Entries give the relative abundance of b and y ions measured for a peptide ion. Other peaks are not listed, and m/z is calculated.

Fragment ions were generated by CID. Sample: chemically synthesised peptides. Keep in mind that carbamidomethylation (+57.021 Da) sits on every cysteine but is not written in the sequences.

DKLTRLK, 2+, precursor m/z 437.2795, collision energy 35
147.113 <71> y1 | 244.129 <190> b2 | 260.197 <36> y2 | 315.719 <48> y5^2 | 357.213 <95> b3 |
364.227 <71> b6^2 | 379.766 <999> y6^2 | 416.298 <107> y3 | 458.261 <24> b4 | 517.346 <297> y4 |
614.362 <48> b5 | 630.430 <559> y5 | 727.446 <107> b6

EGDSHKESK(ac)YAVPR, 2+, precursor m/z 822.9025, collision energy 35
272.172 <370> y2 | 371.240 <180> y3 | 442.277 <170> y4 | 526.189 <220> b5 | 560.311 <110> y9^2 |
605.341 <240> y5 | 628.841 <380> y10^2 | 637.786 <10> b11^2 | 654.284 <250> b6 | 672.357 <999> y11^2 |
687.320 <10> b12^2 | 729.870 <180> y12^2 | 758.381 <509> y13^2 | 775.446 <110> y6 | 783.327 <150> b7 |
862.478 <559> y7 | 870.359 <30> b8 | 991.521 <869> y8 | 1040.464 <70> b9 | 1119.616 <559> y9 |
1203.528 <70> b10 | 1256.675 <100> y10 | 1274.565 <80> b11 | 1373.633 <310> b12 | 1470.686 <10> b13

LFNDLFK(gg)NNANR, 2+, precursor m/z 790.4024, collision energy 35
261.160 <60> b2 | 289.162 <90> y2 | 360.199 <120> y3 | 375.203 <60> b3 | 415.715 <10> y6^2 |
474.242 <250> y4 | 489.249 <50> y7^2 | 490.230 <220> b4 | 545.791 <90> y8^2 | 553.785 <30> b8^2 |
588.285 <809> y5 | 603.314 <270> b5 | 610.807 <10> b9^2 | 646.325 <30> b10^2 | 660.326 <579> y10^2 |
703.347 <40> b11^2 | 733.860 <999> y11^2 | 750.382 <180> b6 | 830.423 <719> y6 | 977.491 <899> y7 |
992.520 <370> b7 | 1090.575 <290> y8 | 1106.563 <120> b8 | 1205.602 <160> y9 | 1220.606 <80> b9 |
1291.643 <100> b10 | 1319.645 <120> y10 | 1405.686 <70> b11

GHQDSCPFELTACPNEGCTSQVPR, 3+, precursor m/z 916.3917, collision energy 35
272.172 <95> y2 | 323.146 <24> b3 | 371.240 <71> y3 | 391.648 <48> b7^2 | 424.208 <48> y7^2 |
452.719 <24> y8^2 | 465.182 <48> b8^2 | 499.299 <143> y4 | 517.240 <24> y9^2 | 525.205 <48> b5 |
529.703 <119> b9^2 | 574.262 <71> y10^2 | 586.331 <166> y5 | 622.788 <476> y11^2 | 636.769 <166> b11^2 |
672.288 <119> b12^2 | 685.236 <214> b6 | 687.378 <309> y6 | 702.803 <523> y12^2 | 738.322 <166> y13^2 |
752.303 <357> b13^2 | 782.289 <71> b7 | 788.846 <285> y14^2 | 800.830 <119> b14^2 | 845.388 <238> y15^2 |
847.409 <143> y7 | 857.851 <71> b15^2 | 904.431 <523> y8 | 929.357 <71> b8 | 950.883 <95> b17^2 |
983.443 <48> y17^2 | 1030.898 <48> b18^2 | 1031.970 <190> y18^2 | 1033.473 <119> y9 | 1058.400 <166> b9 |
1081.422 <262> b19^2 | 1111.985 <48> y19^2 | 1124.938 <143> b20^2 | 1147.516 <119> y10 | 1155.501 <95> y20^2 |
1171.484 <190> b10 | 1188.968 <143> b21^2 | 1213.015 <48> y21^2 | 1238.502 <999> b22^2 | 1244.569 <666> y11 |
1272.531 <95> b11 | 1277.044 <48> y22^2 | 1287.028 <71> b23^2 | 1343.568 <238> b12 | 1345.573 <48> y23^2 |
1404.599 <238> y12 | 1475.637 <95> y13 | 1503.599 <262> b13 | 1576.684 <48> y14